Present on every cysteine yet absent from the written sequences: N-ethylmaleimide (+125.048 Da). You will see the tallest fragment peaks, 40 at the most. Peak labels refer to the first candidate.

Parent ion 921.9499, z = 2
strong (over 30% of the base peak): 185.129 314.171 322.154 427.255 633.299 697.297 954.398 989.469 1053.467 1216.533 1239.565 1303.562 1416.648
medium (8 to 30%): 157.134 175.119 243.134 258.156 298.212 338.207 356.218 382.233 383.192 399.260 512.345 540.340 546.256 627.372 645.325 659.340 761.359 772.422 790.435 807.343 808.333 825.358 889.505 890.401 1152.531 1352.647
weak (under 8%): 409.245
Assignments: a2 = 157.134, y1 = 175.119, b2 = 185.129, internal LE = 243.134, y2-64 = 258.156, b3 = 314.171, y2 = 322.154, internal LEL-18 = 338.207, internal LEL = 356.218, a4 = 399.260, b4-18 = 409.245, b4 = 427.255, a5 = 512.345, b5 = 540.340, b6 = 627.372, y5-64 = 633.299, y5 = 697.297, y6-64 = 761.359, b7-18 = 772.422, b7 = 790.435, y6-18 = 807.343, y6-17 = 808.333, y6 = 825.358, b8 = 889.505, y7-64 = 890.401, y7 = 954.398, y8-64 = 989.469, y8 = 1053.467, y9-64 = 1152.531, y9 = 1216.533, y10-64 = 1239.565, y10 = 1303.562, y11-64 = 1352.647, y11 = 1416.648
ID: ALELLSYVEQPYDM(+15.99)R
How sure: secure
Mods: oxidation on M14 | Chemical formula: C82H127N19O27S | Calculated mass: 1841.8870 Da | Mass error: -0.9 ppm | Matched intensity: 93% | Protein match: Nuclear pore complex protein Nup133 (Nup133, Q9VCW3) | Taxon: Drosophila melanogaster

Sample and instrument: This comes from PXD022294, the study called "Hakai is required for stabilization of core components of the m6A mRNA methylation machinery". This sample is of Drosophila melanogaster origin. Experimental condition: strain: S2R+; material: cells; genotype: control knockdown (lacZ dsRNA). The enzyme used for digestion was trypsin. The mass spectrometer used was Q Exactive Plus, with HCD as the fragmentation method.